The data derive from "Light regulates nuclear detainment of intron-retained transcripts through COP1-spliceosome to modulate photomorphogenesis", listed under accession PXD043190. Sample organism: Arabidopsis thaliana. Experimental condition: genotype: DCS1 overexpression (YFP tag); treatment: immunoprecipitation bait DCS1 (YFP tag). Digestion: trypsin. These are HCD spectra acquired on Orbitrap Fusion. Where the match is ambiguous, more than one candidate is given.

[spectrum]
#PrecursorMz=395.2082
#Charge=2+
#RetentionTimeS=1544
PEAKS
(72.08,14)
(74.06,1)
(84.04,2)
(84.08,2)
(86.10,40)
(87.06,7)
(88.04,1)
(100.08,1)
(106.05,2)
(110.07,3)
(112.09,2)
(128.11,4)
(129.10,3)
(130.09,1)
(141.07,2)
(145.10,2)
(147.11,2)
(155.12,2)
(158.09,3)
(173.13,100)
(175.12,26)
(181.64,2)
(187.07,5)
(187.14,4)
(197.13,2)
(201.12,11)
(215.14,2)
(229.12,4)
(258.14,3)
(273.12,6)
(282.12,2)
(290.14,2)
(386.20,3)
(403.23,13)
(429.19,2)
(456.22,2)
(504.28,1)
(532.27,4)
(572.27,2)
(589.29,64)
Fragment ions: 175.12 -> y1+ | 290.14 -> y2+ | 403.23 -> y3+ | 532.27 -> y4+ | 589.29 -> y5+ | 201.12 -> b2+ | 258.14 -> b3+ | 158.09 -> y1-NH3+ | 273.12 -> y2-NH3+ | 572.27 -> y5-NH3+ | 173.13 -> a2+ | 386.20 -> precursor-H2O++ | 187.07 -> internal GE | 229.12 -> internal ID | 84.04 -> imm. E-H2O | 86.10 -> imm. L/I | 88.04 -> imm. D | 112.09 -> imm. R-NH3
Rank 1: SLGEIDR
Conf.: 95%
Modified residues: none
Formula: C32H56N10O13
Calculated monoisotopic mass: 788.4028 Da
Precursor error: -1.2 ppm
Cleavages seen: 5 of 6